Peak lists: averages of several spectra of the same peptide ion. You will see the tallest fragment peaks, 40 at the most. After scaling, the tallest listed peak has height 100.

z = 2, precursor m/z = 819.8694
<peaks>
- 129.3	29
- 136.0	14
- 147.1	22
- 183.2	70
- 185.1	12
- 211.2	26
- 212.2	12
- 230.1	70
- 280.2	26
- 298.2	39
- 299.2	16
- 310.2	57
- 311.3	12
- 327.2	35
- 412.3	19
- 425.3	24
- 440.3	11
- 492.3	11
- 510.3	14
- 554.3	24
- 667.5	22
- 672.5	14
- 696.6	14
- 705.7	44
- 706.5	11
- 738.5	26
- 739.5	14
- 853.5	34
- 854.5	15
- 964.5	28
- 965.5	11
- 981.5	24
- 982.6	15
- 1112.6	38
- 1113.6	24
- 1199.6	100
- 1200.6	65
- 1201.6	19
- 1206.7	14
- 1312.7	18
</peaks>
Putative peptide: DNPLSMQDALEDYK 99%
Chemical formula: C69H107N17O27S
Theoretical neutral mass: 1637.7243 Da
Fragment matches:
147.1	y1
230.1	b2
310.2	y2
327.2	b3
412.3	a4
425.3	y3
440.3	b4
510.3	b5-NH3
554.3	y4
667.5	y5
696.6	y12-H2O²⁺
705.7	y12²⁺
738.5	y6
739.5	y6 iso1
853.5	y7
854.5	y7 iso1
964.5	y8-NH3
965.5	y8-NH3 iso1
981.5	y8
982.6	y8 iso1
1112.6	y9
1113.6	y9 iso1
1199.6	y10
1200.6	y10 iso1
1312.7	y11

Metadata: Origin (species): Zea mays. Fragmentation was done with HCD. Low-resolution MS/MS; allow 0.5 m/z on fragment masses.